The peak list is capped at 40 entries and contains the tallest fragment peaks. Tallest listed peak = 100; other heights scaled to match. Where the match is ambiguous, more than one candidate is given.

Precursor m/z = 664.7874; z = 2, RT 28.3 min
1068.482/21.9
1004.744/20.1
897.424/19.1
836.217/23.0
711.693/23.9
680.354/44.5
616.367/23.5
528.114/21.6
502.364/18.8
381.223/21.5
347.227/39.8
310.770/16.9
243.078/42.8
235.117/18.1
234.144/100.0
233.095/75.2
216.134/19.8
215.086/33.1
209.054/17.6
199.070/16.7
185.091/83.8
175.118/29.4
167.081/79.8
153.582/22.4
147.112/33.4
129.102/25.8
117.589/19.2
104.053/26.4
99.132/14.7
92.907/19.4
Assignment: EMGDSESM[Oxidation]VISK
Assignment confidence: 0.90
Mods: oxidation on M8 | Chemical formula: C52H89N13O23S2 | Precursor mass error: -2.5 ppm | Share of listed intensity explained: 42% | Cleavages seen: 4 of 11 | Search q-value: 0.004 | Protein match: Large ribosomal subunit protein uL22 (rplV, A0A0K2G9U8) | Protein's organism: Nitrospira moscoviensis | Neutral mass: 1327.560 Da | Order not shown by the fragments: E1-M2, G3-V9
Peak annotations:
1068.482/21.9 = y10
1004.744/20.1 = ?
897.424/19.1 = ?
836.217/23.0 = ?
711.693/23.9 = ?
680.354/44.5 = ?
616.367/23.5 = y6-CH4SO
528.114/21.6 = ?
502.364/18.8 = ?
381.223/21.5 = ?
347.227/39.8 = y3
310.770/16.9 = ?
243.078/42.8 = b2-H2O
235.117/18.1 = ?
234.144/100.0 = y2
233.095/75.2 = a2
216.134/19.8 = y2-H2O
215.086/33.1 = ?
209.054/17.6 = ?
199.070/16.7 = ?
185.091/83.8 = ?
175.118/29.4 = ?
167.081/79.8 = ?
153.582/22.4 = ?
147.112/33.4 = y1
129.102/25.8 = y1-H2O
117.589/19.2 = ?
104.053/26.4 = immonium M
99.132/14.7 = ?
92.907/19.4 = ?

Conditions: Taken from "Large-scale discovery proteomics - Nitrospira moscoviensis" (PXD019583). The sample was taken from Nitrospira moscoviensis. Sample details: run type: fraction series; strain: M-1; genome: NZ_CP011801.1; material: cells; medium: NOB mineral salts medium with nitrite; setting: membrane bioreactor, steady state; extract: soluble protein fraction, high pH reversed-phase fractionated; fraction: high pH fraction 2. The peptides result from digestion with trypsin. Acquisition instrument: Q Exactive.